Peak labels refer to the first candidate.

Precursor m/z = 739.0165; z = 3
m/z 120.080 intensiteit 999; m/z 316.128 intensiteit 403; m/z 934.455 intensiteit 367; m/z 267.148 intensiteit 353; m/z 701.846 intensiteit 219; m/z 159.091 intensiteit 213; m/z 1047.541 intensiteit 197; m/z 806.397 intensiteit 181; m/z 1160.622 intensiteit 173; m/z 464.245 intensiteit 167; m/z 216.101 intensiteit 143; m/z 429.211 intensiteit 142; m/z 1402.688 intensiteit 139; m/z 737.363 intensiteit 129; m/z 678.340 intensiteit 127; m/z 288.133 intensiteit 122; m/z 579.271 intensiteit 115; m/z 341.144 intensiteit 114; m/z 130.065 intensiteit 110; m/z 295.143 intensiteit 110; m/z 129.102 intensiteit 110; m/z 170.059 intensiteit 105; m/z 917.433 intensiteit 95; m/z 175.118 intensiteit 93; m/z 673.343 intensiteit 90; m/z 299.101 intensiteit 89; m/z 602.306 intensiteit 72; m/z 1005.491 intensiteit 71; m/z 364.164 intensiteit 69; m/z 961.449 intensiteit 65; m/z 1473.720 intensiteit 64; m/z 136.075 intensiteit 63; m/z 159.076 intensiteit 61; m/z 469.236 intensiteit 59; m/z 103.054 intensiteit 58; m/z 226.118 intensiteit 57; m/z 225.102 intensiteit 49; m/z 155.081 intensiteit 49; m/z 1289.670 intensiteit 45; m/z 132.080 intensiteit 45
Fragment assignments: nothing assigned
Ranked matches: no confident match
Precursor neutral mass: 2214.028 Da

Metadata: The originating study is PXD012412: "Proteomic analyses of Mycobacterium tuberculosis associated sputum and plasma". Species listed for the study: Mycobacterium tuberculosis and Homo sapiens. Proteomic survey of sputum and blood plasma from people with active tuberculosis, latent tuberculosis and healthy individuals, aiming to find biomarkers that distinguish infection outcomes. Recorded for this sample: extract: FASP tryptic digest. Protein cleavage by trypsin. The instrument in this experiment was Q Exactive; ions were fragmented by HCD.